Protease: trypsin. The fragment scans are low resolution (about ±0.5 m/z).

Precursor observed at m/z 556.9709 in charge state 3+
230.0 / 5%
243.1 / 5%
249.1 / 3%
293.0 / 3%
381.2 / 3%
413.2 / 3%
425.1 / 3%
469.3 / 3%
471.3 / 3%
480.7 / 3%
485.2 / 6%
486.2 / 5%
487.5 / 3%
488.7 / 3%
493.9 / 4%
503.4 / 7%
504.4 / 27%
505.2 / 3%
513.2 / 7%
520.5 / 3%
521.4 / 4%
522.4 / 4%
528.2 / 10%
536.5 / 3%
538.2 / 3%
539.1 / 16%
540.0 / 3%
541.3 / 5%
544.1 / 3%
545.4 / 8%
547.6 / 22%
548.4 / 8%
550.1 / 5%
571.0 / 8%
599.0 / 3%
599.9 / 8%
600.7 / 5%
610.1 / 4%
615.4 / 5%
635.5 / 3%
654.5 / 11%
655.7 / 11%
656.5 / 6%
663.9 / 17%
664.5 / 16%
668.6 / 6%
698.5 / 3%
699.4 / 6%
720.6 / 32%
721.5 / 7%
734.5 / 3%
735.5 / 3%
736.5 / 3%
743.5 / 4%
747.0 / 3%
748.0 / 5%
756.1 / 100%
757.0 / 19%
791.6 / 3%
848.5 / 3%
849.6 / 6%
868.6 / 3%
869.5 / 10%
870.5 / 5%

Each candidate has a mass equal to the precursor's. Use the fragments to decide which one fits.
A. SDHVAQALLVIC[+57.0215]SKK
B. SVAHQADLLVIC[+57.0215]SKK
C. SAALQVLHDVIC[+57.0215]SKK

C

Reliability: 99%
Peak assignments:
230.0: b3
471.3: b5
504.4: y13(3+) or y4-18
528.2: y14(3+)
635.5: y5
654.5: b12(2+)
663.9: y11(2+)
720.6: y12(2+)
734.5: y6
756.1: y13(2+)
849.6: y7